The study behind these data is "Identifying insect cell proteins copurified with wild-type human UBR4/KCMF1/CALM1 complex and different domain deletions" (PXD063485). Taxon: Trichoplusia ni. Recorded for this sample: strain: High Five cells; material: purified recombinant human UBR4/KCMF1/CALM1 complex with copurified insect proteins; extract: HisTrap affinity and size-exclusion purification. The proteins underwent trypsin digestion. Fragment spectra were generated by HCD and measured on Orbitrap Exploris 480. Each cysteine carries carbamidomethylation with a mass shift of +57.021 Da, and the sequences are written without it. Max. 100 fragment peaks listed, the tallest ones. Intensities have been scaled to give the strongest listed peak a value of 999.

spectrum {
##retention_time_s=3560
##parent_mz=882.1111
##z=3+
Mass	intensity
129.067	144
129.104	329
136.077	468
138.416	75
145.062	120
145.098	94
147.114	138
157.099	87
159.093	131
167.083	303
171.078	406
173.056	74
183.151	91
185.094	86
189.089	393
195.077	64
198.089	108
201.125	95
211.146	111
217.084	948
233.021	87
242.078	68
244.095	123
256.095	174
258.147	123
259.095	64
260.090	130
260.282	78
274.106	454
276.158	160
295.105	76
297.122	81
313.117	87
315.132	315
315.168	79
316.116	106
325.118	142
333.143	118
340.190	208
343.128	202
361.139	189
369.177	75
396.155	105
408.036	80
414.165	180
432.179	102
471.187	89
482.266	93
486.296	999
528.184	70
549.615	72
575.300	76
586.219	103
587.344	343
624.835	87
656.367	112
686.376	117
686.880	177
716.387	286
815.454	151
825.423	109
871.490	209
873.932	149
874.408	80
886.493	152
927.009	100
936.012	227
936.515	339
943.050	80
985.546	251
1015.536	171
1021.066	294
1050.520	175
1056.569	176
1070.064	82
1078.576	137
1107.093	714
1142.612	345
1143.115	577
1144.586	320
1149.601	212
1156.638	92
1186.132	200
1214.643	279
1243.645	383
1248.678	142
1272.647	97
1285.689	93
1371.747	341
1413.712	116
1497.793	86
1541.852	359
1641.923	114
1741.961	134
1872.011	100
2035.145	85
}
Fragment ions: 147.11 is y1, 276.16 is y2, 486.30 is y4, 587.34 is y5, 716.39 is y6, 815.45 is y7, 886.49 is y8, 1015.54 is y9, 1144.59 is y10, 1243.65 is y11, 1371.75 is y12, 686.38 is y12²⁺, 1541.85 is y14, 1741.96 is y16, 871.49 is y16²⁺, 936.01 is y17²⁺, 985.55 is y18²⁺, 1021.07 is y19²⁺, 1078.58 is y20²⁺, 1107.09 is y21²⁺, 1142.61 is y22²⁺, 1186.13 is y23²⁺, 1214.64 is y24²⁺, 217.08 is b2, 274.11 is b3, 361.14 is b4, 432.18 is b5, 129.10 is y1-H2O, 258.15 is y2-H2O, 927.01 is y17-H2O²⁺, 1070.06 is y20-NH3²⁺, 256.10 is b3-H2O, 343.13 is b4-H2O, 414.17 is b5-H2O, 471.19 is b6-H2O, 586.22 is b7-H2O, 189.09 is a2, 333.14 is a4, 129.07 is internal-AG, 145.06 is internal-GS, 157.10 is internal-VG, 173.06 is internal-DG, 183.15 is internal-PL-CO, 201.13 is internal-TV, 211.15 is internal-PL, 242.08 is internal-DGS-H2O, 244.10 is internal-AGD, 259.10 is internal-EE, 260.09 is internal-DGS, 315.13 is internal-AGDA, 340.19 is internal-PLE, 686.88 is y12²⁺ iso1, 936.52 is y17²⁺ iso1, 1143.12 is y22²⁺ iso1
Candidate: TDGSAGDAVETVGIKVEEAVETPLEK (99%)
Formula: C112H186N28O45 | Monoisotopic mass: 2643.3127 Da | Bonds covered: 21 of 25 | Measured neutral mass: 2643.311 Da | Order not fixed by the main ion series: T1-D2, T11-V12, G13-I14, P23-L24